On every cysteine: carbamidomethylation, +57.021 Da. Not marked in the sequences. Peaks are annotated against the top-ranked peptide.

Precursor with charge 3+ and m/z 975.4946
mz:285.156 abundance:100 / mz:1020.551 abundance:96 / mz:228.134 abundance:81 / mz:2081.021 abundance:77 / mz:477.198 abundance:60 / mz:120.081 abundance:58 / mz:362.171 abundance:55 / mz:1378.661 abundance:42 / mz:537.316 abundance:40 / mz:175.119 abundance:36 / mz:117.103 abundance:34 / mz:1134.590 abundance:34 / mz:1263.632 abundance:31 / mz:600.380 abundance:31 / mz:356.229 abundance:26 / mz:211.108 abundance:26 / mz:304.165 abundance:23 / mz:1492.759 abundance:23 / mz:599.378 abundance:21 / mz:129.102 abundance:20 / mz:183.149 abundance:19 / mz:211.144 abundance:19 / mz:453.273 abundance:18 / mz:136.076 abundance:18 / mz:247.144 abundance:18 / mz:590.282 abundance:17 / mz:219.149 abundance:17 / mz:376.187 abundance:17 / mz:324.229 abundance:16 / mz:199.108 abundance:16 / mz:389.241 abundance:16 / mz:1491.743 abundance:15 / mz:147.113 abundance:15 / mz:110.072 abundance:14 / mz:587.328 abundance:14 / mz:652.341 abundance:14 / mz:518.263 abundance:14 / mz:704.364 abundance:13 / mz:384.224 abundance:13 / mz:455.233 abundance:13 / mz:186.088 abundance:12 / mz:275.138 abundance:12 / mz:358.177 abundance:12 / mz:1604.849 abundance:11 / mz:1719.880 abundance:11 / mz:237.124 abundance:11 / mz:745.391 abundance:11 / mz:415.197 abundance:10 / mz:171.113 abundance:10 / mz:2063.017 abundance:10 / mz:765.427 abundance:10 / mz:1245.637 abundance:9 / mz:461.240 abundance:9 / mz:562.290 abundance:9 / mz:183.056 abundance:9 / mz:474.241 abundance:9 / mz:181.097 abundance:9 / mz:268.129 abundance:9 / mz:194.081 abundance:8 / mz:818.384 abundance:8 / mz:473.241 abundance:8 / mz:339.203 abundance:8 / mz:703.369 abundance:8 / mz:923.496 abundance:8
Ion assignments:
- 120.081: immonium F
- 136.076: immonium Y
- 171.113: internal PT-CO
- 175.119: y1
- 181.097: internal PT-H2O
- 186.088: internal QG
- 199.108: internal PT
- 211.108: b2-NH3
- 219.149: internal VF-CO
- 228.134: b2
- 247.144: internal VF
- 268.129: b3-NH3
- 285.156: b3
- 304.165: internal GVF
- 356.229: a4
- 362.171: internal FVD
- 384.224: b4
- 461.240: internal VFVD
- 477.198: internal PTYD
- 537.316: y4
- 590.282: internal PTYDI
- 652.341: y5
- 703.369: internal PTYDIL
- 745.391: b7
- 765.427: y6
- 923.496: y8
- 1020.551: y9
- 1134.590: y10
- 1263.632: y11
- 1378.661: y12
- 1491.743: y13
- 1492.759: y13 iso1
- 2063.017: y18-H2O
- 2081.021: y18
Ranked matches:
#1 VQGVFVDVPTYDILDENPSALDSFKR, probability 0.99
Theoretical neutral mass: 2923.4604 Da; Cleavages seen: 15 of 25; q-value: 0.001; From protein: alpha-glucosidase (SFRICE_026018, A0A2H1WEE3); Protein positions: 152-177; Neutral mass: 2923.462 Da; Order not fixed by the main ion series: V1-Q2, F5-D7, P9-I13, S19-A20, S23-K25

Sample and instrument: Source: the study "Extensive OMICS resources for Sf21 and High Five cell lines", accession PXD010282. Species in the dataset: Spodoptera frugiperda and Trichoplusia ni. Experimental condition: strain: Sf21; material: cells; extract: tryptic peptides, high pH reversed-phase prefractionated; method: MaxQuant Andromeda peak list, HCD FTMS. Proteins were digested with trypsin. Fragment m/z values are singly charged equivalents where a charge could be assigned, and as recorded otherwise.